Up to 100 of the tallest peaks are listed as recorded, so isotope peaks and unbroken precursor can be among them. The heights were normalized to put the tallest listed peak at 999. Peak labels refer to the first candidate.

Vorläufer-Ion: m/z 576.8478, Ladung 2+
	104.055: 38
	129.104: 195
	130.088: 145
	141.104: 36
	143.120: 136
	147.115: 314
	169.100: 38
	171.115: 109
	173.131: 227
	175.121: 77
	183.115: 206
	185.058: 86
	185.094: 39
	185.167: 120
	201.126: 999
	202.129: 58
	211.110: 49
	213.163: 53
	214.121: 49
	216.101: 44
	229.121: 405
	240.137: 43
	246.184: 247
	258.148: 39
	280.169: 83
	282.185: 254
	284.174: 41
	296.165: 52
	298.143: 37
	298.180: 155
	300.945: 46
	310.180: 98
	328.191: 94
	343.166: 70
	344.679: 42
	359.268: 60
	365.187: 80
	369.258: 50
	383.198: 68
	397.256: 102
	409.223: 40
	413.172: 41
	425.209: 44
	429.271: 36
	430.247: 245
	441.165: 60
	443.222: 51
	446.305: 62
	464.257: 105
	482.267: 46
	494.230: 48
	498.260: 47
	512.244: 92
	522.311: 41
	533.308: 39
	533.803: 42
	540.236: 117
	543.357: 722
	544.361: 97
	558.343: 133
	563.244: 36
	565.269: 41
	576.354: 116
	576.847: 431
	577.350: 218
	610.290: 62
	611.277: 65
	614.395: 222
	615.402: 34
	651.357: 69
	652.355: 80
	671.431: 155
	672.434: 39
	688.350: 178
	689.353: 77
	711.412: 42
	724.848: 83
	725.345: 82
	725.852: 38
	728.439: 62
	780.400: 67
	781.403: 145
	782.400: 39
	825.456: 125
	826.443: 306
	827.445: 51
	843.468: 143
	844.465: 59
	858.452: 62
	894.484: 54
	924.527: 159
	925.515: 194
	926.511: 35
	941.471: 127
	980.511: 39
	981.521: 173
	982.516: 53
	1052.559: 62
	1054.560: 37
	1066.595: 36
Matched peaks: 175.121 (y1), 430.247 (y4), 558.343 (y5), 671.431 (y6), 429.271 (y8(2+)), 296.165 (b3), 383.198 (b4), 482.267 (b5), 365.187 (b4-H2O), 464.257 (b5-H2O), 576.847 (prec(2+)), 577.350 (prec(2+) M+1), 672.434 (y6 M+1)
Proposed peptide: [Gln->pyro-Glu]-QALSVLKPTGR
Assignment confidence: 90%
Mods: cyclisation to pyroglutamate on the N-terminus
Precursor error: +12.8 ppm
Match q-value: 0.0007
Stretches of unproven order: Q1-L3, P8-G10
Likely also present: VASLEEIAYR [z=2] - 171.115 (b2), 258.148 (b3), 409.223 (y3), 522.311 (y4), 651.357 (y5), 780.400 (y6)

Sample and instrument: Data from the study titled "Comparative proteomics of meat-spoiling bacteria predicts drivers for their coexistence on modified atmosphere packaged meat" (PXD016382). The sample: material: bacterial cells; medium: meat simulation medium; time: exponential growth phase. Digestion: trypsin. Acquisition: HCD on Q Exactive HF-X.